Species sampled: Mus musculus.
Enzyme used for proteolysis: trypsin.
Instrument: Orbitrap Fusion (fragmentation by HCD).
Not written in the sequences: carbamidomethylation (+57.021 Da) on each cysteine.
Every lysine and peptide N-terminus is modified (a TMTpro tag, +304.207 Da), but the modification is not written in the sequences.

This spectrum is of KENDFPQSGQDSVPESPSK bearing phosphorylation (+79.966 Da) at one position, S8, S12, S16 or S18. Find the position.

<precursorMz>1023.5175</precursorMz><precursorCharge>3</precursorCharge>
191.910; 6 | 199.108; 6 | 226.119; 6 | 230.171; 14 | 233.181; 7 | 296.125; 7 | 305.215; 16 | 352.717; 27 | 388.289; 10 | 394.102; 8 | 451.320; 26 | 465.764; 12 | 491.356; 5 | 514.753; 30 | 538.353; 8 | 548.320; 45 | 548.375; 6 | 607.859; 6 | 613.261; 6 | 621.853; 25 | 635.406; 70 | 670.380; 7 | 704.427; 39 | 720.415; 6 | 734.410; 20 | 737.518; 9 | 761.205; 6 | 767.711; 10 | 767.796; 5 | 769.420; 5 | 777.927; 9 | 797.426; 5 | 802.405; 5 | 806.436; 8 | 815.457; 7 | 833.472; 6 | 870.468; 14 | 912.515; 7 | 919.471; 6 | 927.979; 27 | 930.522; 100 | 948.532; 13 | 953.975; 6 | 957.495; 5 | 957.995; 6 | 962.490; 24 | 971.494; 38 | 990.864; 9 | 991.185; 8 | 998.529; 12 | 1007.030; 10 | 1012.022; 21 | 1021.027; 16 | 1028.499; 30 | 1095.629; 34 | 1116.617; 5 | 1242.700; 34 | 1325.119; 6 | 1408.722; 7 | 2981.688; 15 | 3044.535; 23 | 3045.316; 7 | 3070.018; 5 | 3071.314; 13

Modified at S16: KENDFPQSGQDSVPES[Phospho]PSK. It is S16, and not S18, that fits y2 at 538.353 and y3 at 635.406. Supporting ion data: y6^2 at 514.753, b12^2 at 971.494 and y6 at 1028.499. Fit: S16, not S12. Take y6^2 at 514.753, b12^2 at 971.494 and y6 at 1028.499: this evidence fits S16 and not S8.

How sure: 99%
Fragment annotation:
| m/z | ion |
|---|---|
| 451.320 | y1 |
| 538.353 | y2 |
| 635.406 | y3 |
| 802.405 | y4 |
| 1028.499 | y6 |
| 514.753 | y6^2 |
| 737.518 | b1 |
| 1095.629 | b4 |
| 548.320 | b4^2 |
| 1242.700 | b5 |
| 621.853 | b5^2 |
| 670.380 | b6^2 |
| 734.410 | b7^2 |
| 777.927 | b8^2 |
| 806.436 | b9^2 |
| 870.468 | b10^2 |
| 927.979 | b11^2 |
| 971.494 | b12^2 |
| 1021.027 | b13^2 |
| 704.427 | y4-H3PO4 |
| 352.717 | y4-H3PO4^2 |
| 833.472 | y5-H3PO4 |
| 930.522 | y6-H3PO4 |
| 465.764 | y6-H3PO4^2 |
| 1116.617 | y8-H3PO4 |
| 797.426 | b9-H2O^2 |
| 919.471 | b11-NH3^2 |
| 962.490 | b12-H2O^2 |
| 1012.022 | b13-H2O^2 |
| 990.864 | precursor-H3PO4^3 |
| 226.119 | int(PQ) |
| 394.102 | int(PES[Phospho]) |
| 613.261 | int(PQSGQD) |
| 305.215 | whole tag |